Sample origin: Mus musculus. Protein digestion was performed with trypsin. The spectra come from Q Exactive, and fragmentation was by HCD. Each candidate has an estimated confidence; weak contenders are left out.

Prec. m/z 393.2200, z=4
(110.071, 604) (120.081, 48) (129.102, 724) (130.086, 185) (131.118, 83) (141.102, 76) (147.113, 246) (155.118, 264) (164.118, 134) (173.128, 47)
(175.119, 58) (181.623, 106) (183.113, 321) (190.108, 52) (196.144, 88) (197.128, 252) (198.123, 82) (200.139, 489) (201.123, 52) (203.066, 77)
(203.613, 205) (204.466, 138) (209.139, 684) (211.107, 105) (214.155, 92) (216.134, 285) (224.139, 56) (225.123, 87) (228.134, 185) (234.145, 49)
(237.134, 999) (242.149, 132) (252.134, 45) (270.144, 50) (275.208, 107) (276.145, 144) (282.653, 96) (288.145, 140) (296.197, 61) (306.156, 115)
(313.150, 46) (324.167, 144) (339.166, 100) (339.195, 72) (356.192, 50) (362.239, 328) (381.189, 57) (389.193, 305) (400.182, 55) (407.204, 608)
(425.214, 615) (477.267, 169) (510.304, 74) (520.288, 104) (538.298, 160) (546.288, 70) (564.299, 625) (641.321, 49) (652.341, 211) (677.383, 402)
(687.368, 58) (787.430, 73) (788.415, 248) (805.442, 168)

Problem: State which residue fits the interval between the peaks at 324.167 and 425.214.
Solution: The spacing of 101.047 matches threonine (T), whose residue mass is 101.048.

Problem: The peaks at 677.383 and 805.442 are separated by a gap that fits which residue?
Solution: The gap amounts to 128.059; the matching residue is glutamine (Q) at residue mass 128.059.

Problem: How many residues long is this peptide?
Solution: Number of residues: 14.

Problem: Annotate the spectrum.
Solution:
110.071,immonium H
129.102,y1-H2O
130.086,y1-NH3
147.113,y1
173.128,internal-LS-CO
181.623,y3++
183.113,internal-LS-H2O
198.123,internal-SK-H2O
200.139,internal-LN-CO
201.123,internal-LS
203.066,internal-SD
209.139,a2
214.155,internal-IQ-CO
216.134,internal-SK
228.134,internal-LN
237.134,b2
242.149,internal-IQ
275.208,y2
282.653,y5++
306.156,b3-H2O
324.167,b3
339.195,y6++
356.192,internal-NIQ
362.239,y3
407.204,b4-H2O
425.214,b4
477.267,y4
510.304,a5
520.288,b5-H2O
538.298,b5
546.288,y5-H2O
564.299,y5
652.341,b6
677.383,y6
787.430,y7-H2O
788.415,y7-NH3
805.442,y7

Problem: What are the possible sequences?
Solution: {"HVSTLNIQLSDSKK": 0.99}

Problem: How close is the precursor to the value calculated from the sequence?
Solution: Using the theoretical m/z of 393.2203, one obtains an error of -0.8 ppm.